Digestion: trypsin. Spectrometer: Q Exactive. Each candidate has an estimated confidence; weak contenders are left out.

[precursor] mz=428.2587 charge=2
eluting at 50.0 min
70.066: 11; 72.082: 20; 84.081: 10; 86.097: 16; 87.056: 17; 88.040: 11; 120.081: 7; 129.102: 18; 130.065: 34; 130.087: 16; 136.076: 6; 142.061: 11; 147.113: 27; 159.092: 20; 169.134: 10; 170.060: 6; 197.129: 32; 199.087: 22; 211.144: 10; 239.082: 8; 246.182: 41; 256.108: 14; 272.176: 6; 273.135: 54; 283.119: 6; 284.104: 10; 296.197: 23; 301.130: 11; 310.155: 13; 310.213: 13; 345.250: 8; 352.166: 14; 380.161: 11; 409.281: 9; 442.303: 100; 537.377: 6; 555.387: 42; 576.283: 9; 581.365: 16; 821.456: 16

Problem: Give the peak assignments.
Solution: y1 +K 147.113; y2 +V 246.182; y3 +V 345.250; y4 +P 442.303; y5 +L 555.387; b2 +NW 301.130; y1-H2O 129.102; y1-NH3 130.087; b2-H2O 283.119; b2-NH3 284.104; a1 87.056; a2 273.135; internal-PV-CO 169.134; internal-PV 197.129; internal-LP 211.144; internal-PVV 296.197; internal-LPV 310.213; internal-LPVV 409.281; Imm-P 70.066; Imm-V 72.082; Imm-K-NH3 84.081; Imm-L/I 86.097; Imm-W 159.092

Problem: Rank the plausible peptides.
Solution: {"NWLPVVK": "99%"}

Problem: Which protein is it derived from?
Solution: 2,3-bisphosphoglycerate-dependent phosphoglycerate mutase (gpmA, A0A0B7GTS8, Treponema phagedenis), residues 74 to 80; number of other genes with the same peptide: 1.